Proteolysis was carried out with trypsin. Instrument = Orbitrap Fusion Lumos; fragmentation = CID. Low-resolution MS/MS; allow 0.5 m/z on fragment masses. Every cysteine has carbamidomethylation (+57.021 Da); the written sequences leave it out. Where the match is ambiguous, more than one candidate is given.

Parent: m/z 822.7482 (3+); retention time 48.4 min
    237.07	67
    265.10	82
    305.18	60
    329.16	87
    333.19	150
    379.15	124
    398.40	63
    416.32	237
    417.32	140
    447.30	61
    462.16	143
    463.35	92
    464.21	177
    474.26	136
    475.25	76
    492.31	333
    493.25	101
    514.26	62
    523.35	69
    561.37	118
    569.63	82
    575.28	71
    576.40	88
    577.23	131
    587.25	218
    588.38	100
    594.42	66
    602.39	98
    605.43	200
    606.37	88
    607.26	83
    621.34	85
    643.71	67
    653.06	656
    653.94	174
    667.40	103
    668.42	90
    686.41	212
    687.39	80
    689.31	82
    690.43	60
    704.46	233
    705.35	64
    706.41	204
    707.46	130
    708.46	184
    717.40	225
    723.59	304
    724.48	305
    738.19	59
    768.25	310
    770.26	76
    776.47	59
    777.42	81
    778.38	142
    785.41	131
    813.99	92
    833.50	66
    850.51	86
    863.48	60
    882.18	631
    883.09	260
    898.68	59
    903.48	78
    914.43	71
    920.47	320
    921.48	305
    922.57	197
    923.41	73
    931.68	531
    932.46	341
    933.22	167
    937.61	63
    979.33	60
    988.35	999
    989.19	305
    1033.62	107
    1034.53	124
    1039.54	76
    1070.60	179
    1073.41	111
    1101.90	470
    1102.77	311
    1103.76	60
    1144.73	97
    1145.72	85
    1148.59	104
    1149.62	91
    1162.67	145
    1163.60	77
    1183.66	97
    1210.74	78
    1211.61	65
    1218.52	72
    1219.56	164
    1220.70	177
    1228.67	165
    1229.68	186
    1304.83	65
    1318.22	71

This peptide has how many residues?
23 residues.

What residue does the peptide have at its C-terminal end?
The residue is lysine (K).

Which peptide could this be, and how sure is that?
YTGGILVEVTEPPAGGM(ox)PYKQDK (99%)

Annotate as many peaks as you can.
988.35 (y18^2+), 653.06 (y12^2+), 882.18 (y16^2+), 931.68 (y17^2+), 1101.90 (y21^2+), 492.31 (b5), 768.25 (y14^2+), 704.46 (b7), 717.40 (y13^2+), 686.41 (b7-H2O), 605.43 (b6), 1162.67 (b11), 778.38 (y6), 474.26 (b5-H2O), 379.15 (b4), 1073.41 (y20^2+), 1033.62 (b10), 493.25 (b5 isotope), 606.37 (b6 isotope), 265.10 (b2), 687.39 (b7-H2O isotope), 1163.60 (b11 isotope), 1039.54 (y9), 237.07 (a2), 833.50 (b8), 1304.83 (y12), 705.35 (b7 isotope)

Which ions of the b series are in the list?
b2, b4, b5, b6, b7, b8, b10 and b11.

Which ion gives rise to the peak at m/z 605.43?
m/z 605.43: b6, the first 6 residues (YTGGIL), charge 1+.